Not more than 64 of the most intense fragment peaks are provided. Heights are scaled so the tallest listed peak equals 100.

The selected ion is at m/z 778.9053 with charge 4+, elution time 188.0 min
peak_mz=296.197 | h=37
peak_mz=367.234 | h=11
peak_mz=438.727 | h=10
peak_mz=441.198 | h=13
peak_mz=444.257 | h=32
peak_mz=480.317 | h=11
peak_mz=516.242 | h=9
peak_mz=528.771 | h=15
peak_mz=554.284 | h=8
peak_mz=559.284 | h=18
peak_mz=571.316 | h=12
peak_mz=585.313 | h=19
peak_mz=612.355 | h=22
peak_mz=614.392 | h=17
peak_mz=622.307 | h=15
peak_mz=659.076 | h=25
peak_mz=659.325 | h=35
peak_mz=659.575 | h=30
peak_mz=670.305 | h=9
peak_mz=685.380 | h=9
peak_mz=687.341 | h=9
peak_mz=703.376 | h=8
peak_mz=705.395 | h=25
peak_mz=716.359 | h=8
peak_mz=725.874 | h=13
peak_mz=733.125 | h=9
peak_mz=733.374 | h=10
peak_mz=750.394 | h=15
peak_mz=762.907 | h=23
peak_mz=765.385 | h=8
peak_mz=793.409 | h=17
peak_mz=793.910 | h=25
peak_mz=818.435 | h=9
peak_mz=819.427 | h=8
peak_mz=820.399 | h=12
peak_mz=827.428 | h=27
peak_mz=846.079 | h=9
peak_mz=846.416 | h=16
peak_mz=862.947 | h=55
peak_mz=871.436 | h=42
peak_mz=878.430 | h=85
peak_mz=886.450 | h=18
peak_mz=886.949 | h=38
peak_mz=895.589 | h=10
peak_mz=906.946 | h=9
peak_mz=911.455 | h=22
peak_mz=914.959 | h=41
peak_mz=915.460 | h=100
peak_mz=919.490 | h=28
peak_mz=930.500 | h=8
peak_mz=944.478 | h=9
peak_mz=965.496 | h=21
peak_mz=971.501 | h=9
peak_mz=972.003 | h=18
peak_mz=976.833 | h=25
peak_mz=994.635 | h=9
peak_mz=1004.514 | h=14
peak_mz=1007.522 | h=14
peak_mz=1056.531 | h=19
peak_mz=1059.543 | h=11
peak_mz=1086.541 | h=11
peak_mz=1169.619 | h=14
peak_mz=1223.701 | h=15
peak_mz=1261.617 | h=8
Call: AIPVVPPSSTEALGWSFRPSPNLQDAPTR plus a sodium ion in place of a proton (+21.982 Da), site not determined
Probability: 40%
Peaks accounted for: 296.197 (int. PVV); 444.257 (y4); 480.317 (b5); 559.284 (y5); 687.341 (y6); 793.409 (y14^2+); 793.910 (y14^2+ isotope); 846.079 (y23^3+); 846.416 (y23^3+ isotope); 878.430 (y24^3+); 886.450 (y15^2+); 911.455 (y25^3+); 914.959 (y16^2+); 944.478 (y26^3+); 971.501 (y17^2+); 972.003 (y17^2+ isotope); 976.833 (y27^3+)

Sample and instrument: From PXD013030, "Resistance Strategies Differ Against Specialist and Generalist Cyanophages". Recorded for this sample: organism: Synechococcus; treatment: cyanophage infection. The peptides result from digestion with trypsin. Mass spectrometer: Q Exactive. Fragmentation method: HCD.